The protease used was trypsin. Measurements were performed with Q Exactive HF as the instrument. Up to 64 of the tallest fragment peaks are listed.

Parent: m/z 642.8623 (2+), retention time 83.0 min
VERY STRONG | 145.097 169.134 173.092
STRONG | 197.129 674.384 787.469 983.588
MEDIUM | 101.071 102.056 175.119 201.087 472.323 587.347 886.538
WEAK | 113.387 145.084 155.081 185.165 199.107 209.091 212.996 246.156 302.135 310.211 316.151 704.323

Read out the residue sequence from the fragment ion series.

The 2+ precursor ion, m/z 642.8623, has neutral mass 1283.710 Da.

y ladder from the C-terminus, baseline water + proton = 19.018:
y1 175.119: +156.101 = R
y2 246.156: +71.037 = A
y4 472.323: +226.167 = maybe L/I + L/I
y5 587.347: +115.024 = D
y6 674.384: +87.037 = S
y7 787.469: +113.085 = L/I
y8 886.538: +99.069 = V
y9 983.588: +97.050 = P
Gap between the last y ion and the whole peptide (MH+): 301.13 = residues not identified by this step

The b-ion series, read from the N-terminus, with a start of 1.007 (one proton):
b2 173.092: +172.085 = a gap consistent with A + T
b3 302.135: +129.043 = E

Result: [172.085 Da]EPVLSD[226.167 Da]AR, incomplete where a mass is shown. I and L are not distinguished.

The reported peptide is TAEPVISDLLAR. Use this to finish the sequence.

TA accounts for the 172.085 gap (calc. 172.085).
LL accounts for the 226.167 gap (calc. 226.168).
The whole peptide comes to 1283.709 Da, against 1283.710 measured.

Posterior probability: 0.99
Identified fragments: y1 = 175.119, y2 = 246.156, y4 = 472.323, y5 = 587.347, y6 = 674.384, y7 = 787.469, y8 = 886.538, y9 = 983.588, b2 = 173.092, b3 = 302.135, b2-18 = 155.081, a2 = 145.097, internal PV-28 = 169.134, internal PV = 197.129, internal AE = 201.087, internal PVI = 310.211, internal ISD = 316.151, imm E = 102.056